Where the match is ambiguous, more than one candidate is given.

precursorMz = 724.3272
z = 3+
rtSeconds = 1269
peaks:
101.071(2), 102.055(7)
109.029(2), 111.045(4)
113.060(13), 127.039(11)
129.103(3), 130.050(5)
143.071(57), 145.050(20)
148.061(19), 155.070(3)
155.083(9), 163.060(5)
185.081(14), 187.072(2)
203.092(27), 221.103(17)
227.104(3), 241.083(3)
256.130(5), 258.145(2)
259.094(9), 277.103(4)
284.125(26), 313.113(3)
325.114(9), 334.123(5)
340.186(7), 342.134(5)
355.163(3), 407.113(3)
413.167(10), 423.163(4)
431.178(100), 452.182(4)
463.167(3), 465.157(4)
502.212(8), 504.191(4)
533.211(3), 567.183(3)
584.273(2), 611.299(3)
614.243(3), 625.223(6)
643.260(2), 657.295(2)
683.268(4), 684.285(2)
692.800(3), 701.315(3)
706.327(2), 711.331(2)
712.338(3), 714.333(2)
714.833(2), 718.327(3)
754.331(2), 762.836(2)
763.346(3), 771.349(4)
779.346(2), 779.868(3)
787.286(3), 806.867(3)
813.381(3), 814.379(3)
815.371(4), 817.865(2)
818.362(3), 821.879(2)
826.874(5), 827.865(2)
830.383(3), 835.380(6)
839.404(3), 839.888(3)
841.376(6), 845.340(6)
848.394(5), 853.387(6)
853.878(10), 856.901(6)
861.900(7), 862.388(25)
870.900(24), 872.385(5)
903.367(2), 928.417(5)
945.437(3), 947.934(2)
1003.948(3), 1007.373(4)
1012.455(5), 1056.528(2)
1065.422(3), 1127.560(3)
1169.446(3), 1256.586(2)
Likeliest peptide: LPEPM(ox)QESKAEGNNQAPGEE
Reliability: 99%
Lower-ranked matches: none in contention
PTMs: oxidation on M5 | Molecular formula: C88H139N25O37S | Monoisotopic mass: 2169.9484 Da | Bond coverage: 15 of 19 | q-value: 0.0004 | From protein: Chromogranin-A (CHGA, P10645) | Taxon: Homo sapiens | Order not shown by the fragments: L1-E3, P4-M5, K9-A10
Fragment matches: y1 (148.06), y2 (277.10), y3 (334.12), y4 (431.18), y5 (502.21), b3 (340.19), b5 (584.27), b6 (712.34), b7 (841.38), b8 (928.42), b10 (1127.56), b11 (1256.59), b12 2+ (657.30), b13 2+ (714.33), b14 2+ (771.35), b15 2+ (835.38), b16 2+ (870.90), b18 2+ (947.93), b19 2+ (1012.46), y1-H2O (130.05), y2-H2O (259.09), y4-H2O (413.17), b14-NH3 2+ (762.84), b15-NH3 2+ (826.87), b16-H2O 2+ (861.90), b16-NH3 2+ (862.39), b19-NH3 2+ (1003.95), a7 (813.38), p-H2O 3+ (718.33), internal PG (155.08), internal EG (187.07), internal PE (227.10), internal PGE (284.13), internal APGE (355.16), imm Q (101.07), imm E (102.06), b13 2+ 13C (714.83), a7 13C (814.38)

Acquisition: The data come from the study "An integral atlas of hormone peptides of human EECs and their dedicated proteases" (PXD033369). Derived from Homo sapiens. Experimental condition: genotype: wild type. The experiment did not involve protease digestion of the sample. Acquisition was done on Orbitrap Exploris 480.